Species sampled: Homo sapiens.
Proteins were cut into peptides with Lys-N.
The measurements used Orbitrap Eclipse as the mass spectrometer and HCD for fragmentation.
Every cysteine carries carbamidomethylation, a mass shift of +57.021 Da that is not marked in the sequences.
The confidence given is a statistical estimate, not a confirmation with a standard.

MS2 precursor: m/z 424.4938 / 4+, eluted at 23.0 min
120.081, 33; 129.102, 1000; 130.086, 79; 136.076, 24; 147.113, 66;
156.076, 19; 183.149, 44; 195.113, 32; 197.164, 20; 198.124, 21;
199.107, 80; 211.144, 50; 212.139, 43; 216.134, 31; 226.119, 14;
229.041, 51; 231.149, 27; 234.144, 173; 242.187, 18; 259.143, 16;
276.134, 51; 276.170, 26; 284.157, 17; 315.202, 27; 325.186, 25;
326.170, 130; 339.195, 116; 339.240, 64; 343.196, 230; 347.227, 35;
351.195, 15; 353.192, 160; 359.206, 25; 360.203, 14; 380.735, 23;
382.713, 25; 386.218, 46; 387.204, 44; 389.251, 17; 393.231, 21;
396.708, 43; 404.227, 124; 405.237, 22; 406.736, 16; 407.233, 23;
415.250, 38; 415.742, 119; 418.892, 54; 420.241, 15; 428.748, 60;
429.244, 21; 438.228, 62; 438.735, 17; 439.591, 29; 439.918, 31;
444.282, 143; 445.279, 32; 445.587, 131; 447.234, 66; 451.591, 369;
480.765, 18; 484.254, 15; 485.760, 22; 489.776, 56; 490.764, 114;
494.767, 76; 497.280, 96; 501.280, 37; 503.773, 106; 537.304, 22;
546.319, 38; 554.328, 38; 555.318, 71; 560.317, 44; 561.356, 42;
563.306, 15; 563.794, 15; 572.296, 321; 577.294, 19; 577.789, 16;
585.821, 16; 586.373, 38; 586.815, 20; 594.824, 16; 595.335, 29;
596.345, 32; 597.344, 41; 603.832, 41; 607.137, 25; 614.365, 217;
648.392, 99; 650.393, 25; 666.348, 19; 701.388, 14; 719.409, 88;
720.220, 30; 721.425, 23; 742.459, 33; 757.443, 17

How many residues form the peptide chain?
A total of 15 residues.

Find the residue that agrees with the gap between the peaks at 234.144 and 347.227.
With a residue mass of 113.084, leucine or isoleucine (L/I) matches the gap of 113.083.

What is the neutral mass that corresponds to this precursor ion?
A neutral mass of 1693.946 Da follows from (m/z − 1.00728) × 4.

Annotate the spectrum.
| m/z | ion |
|---|---|
| 147.113 | y1 |
| 234.144 | y2 |
| 347.227 | y3 |
| 561.356 | y5 |
| 648.392 | y6 |
| 393.231 | y7++ |
| 428.748 | y8++ |
| 451.591 | y12+++ |
| 343.196 | b3 |
| 596.345 | b5 |
| 420.241 | b7++ |
| 129.102 | y1-H2O |
| 130.086 | y1-NH3 |
| 216.134 | y2-H2O |
| 211.144 | b2-NH3 |
| 325.186 | b3-H2O |
| 326.170 | b3-NH3 |
| 666.348 | b12-NH3++ |
| 315.202 | a3 |
| 497.280 | internal DPRK |

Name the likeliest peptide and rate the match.
KVDPRKDAHSTLLSK
Match confidence: 99%

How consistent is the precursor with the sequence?
The mass error is -0.8 ppm, as the calculated m/z is 424.4942.

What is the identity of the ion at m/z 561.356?
m/z 561.356 = y5; the last 5 residues (TLLSK), charge 1+.

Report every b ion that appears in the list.
b3, b5 and b7.

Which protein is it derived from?
Protein NipSnap homolog 1 (NIPSNAP1, Q9BPW8), residues 51 to 65.